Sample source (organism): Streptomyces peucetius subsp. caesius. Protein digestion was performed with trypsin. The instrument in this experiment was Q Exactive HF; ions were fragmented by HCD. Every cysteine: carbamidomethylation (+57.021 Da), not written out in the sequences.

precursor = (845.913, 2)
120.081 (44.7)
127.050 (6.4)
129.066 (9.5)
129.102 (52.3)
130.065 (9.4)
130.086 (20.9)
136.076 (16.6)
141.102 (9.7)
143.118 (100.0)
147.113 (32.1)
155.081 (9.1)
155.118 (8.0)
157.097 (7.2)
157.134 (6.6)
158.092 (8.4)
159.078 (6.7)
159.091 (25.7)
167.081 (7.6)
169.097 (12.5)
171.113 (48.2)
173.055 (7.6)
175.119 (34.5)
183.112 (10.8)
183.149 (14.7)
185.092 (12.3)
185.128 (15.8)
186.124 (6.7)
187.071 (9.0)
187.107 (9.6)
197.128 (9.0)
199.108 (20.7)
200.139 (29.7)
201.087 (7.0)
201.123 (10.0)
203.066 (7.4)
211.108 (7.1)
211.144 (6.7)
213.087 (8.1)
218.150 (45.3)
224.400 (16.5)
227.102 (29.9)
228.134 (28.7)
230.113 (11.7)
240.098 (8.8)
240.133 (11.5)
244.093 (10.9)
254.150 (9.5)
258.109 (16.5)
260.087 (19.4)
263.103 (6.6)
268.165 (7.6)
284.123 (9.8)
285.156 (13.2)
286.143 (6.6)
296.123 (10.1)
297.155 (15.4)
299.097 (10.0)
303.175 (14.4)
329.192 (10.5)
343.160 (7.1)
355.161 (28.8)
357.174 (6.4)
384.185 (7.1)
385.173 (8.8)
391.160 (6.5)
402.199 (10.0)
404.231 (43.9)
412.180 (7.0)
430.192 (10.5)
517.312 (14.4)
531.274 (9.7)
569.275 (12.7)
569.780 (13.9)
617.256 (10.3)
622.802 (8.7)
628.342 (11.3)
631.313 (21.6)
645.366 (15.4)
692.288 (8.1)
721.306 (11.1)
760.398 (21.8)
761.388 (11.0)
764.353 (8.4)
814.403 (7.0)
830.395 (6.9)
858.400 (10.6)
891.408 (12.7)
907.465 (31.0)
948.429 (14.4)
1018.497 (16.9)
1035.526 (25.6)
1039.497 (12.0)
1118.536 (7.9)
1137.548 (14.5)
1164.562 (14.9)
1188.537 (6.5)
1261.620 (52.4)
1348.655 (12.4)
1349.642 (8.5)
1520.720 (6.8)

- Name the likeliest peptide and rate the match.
  #1 GLGDSPEQFDQLWAK	high

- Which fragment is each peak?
  147.11	y1
218.15	y2
404.23	y3
517.31	y4
645.37	y5
760.40	y6
907.47	y7
1035.53	y8
1164.56	y9
1261.62	y10
631.31	y10 2+
1348.66	y11
171.11	b2
228.13	b3
343.16	b4
430.19	b5
129.10	y1-H2O
130.09	y1-NH3
201.12	y2-NH3
628.34	y5-NH3
1018.50	y8-NH3
622.80	y10-NH3 2+
412.18	b5-H2O
143.12	a2
200.14	a3
402.20	a5
157.10	int. SP-CO
167.08	int. SP-H2O
173.06	int. GD
185.09	int. SP
199.11	int. PE-CO
203.07	int. DS
227.10	int. PE
230.11	int. EQ-CO
240.10	int. EQ-H2O
244.09	int. DQ
258.11	int. EQ
260.09	int. GDS
263.10	int. FD
355.16	int. PEQ
357.17	int. DQL
391.16	int. QFD
617.26	int. PEQFD
120.08	F immonium
159.09	W immonium

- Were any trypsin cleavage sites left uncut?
  Count: 0.

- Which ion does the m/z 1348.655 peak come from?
  m/z 1348.655 = y11; the last 11 residues (SPEQFDQLWAK), charge 1+.

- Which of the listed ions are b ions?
  b2, b3, b4 and b5.